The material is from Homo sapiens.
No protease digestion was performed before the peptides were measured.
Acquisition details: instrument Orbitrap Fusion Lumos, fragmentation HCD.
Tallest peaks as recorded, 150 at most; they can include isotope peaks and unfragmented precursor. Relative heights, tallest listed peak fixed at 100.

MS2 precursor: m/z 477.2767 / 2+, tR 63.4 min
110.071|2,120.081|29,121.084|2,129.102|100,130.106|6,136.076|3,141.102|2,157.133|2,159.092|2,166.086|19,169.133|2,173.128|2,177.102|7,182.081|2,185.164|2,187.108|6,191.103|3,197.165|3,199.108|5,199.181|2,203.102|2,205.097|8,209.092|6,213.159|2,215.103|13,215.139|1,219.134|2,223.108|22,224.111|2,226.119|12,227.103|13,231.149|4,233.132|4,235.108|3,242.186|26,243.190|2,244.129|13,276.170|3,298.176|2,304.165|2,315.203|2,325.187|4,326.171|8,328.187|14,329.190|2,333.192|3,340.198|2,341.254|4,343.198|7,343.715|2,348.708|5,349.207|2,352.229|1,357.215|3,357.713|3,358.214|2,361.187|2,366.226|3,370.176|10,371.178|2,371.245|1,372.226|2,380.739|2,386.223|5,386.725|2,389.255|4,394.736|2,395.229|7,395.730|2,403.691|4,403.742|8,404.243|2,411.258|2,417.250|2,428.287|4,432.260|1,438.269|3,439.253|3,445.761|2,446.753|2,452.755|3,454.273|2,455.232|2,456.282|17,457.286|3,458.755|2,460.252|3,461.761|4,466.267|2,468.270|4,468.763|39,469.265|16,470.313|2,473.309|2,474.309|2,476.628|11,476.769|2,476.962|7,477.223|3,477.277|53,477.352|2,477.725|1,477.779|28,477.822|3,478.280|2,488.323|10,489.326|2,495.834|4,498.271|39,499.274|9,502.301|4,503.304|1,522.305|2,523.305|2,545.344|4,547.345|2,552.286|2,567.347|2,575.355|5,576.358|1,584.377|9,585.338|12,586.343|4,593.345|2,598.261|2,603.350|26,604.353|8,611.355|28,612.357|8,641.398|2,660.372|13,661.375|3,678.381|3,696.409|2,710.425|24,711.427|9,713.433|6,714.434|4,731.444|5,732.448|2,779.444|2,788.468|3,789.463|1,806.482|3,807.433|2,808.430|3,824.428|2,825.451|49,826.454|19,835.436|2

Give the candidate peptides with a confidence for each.
#1 KDVLKFGF - 99%

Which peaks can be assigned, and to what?
120.081: imm. F | 121.084: imm. F 13C | 166.086: y1 | 185.164: internal-VL-CO | 187.108: internal-DV-CO | 205.097: y2-H2O | 213.159: internal-VL | 215.103: internal-DV | 223.108: y2 | 224.111: y2 13C | 226.119: b2-H2O | 227.103: b2-NH3 | 242.186: internal-LK | 243.190: internal-LK 13C | 244.129: b2 | 276.170: internal-KF | 315.203: a3 | 325.187: b3-H2O | 326.171: b3-NH3 | 328.187: internal-DVL | 329.190: internal-DVL 13C | 333.192: internal-KFG | 341.254: internal-VLK | 343.198: b3 | 357.713: b6-NH3^2 | 358.214: b6-NH3^2 13C | 366.226: b6^2 | 370.176: y3 | 371.178: y3 13C | 386.223: b7-NH3^2 | 386.725: b7-NH3^2 13C | 389.255: internal-LKF | 394.736: b7^2 | 428.287: a4 | 438.269: b4-H2O | 439.253: b4-NH3 | 456.282: b4 | 457.286: b4 13C | 468.270: parent-H2O^2 | 468.763: parent-NH3^2 | 469.265: parent-NH3^2 13C | 477.277: parent^2 | 477.779: parent^2 13C | 478.280: parent^2 13C2 | 488.323: internal-VLKF | 489.326: internal-VLKF 13C | 498.271: y4 | 499.274: y4 13C | 567.347: b5-NH3 | 584.377: b5 | 611.355: y5 | 612.357: y5 13C | 710.425: y6 | 711.427: y6 13C | 713.433: b6-H2O | 714.434: b6-H2O 13C | 731.444: b6 | 732.448: b6 13C | 788.468: b7 | 807.433: y7-H2O | 808.430: y7-NH3 | 825.451: y7 | 826.454: y7 13C

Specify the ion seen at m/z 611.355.
The peak at m/z 611.355 is the ion y5, which here means the last 5 residues (LKFGF), charge 1+.

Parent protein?
Smad nuclear-interacting protein 1 (SNIP1, Q8TAD8), residues 355 to 362.

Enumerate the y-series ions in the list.
y1, y2, y3, y4, y5, y6 and y7.

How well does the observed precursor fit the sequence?
theoretical_mz=477.2764; error=+0.7 ppm.